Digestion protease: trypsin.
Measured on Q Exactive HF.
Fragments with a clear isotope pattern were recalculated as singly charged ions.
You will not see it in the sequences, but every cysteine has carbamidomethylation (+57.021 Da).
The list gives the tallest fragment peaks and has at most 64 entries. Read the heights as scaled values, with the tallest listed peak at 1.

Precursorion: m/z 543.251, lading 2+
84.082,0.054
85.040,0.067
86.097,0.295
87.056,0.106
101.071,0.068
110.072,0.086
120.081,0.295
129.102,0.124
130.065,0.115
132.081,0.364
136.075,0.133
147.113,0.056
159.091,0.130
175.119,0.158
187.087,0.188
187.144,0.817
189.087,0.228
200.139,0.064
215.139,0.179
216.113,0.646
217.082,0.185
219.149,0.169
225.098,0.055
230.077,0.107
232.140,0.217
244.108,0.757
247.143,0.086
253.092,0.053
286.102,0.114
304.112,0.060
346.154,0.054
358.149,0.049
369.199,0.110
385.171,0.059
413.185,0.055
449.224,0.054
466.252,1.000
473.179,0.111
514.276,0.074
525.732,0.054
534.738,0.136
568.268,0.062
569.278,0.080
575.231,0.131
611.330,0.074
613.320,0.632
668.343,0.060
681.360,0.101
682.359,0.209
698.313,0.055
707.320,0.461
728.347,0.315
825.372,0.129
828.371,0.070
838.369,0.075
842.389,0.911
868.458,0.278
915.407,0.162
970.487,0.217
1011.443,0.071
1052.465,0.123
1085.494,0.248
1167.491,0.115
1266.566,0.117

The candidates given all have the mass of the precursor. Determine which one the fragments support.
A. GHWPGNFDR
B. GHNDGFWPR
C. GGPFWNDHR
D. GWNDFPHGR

Select D (GWNDFPHGR). The number of matched b and y ions is 1 for A, 1 for B, 1 for C and 10 for D.

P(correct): 0.99
Annotated peaks:
m/z 87.06: imm N
m/z 110.07: imm H
m/z 120.08: imm F
m/z 159.09: imm W
m/z 175.12: y(1)
m/z 216.11: a(2)
m/z 230.08: internal ND
m/z 232.14: y(2)
m/z 244.11: b(2)
m/z 358.15: b(3)
m/z 369.20: y(3)
m/z 413.19: y(7)-NH3²⁺
m/z 449.22: y(4)-NH3
m/z 466.25: y(4)
m/z 473.18: b(4)
m/z 534.74: prec-NH3²⁺
m/z 613.32: y(5)
m/z 728.35: y(6)
m/z 842.39: y(7)
m/z 1011.44: y(8)-NH3
m/z 1085.49: prec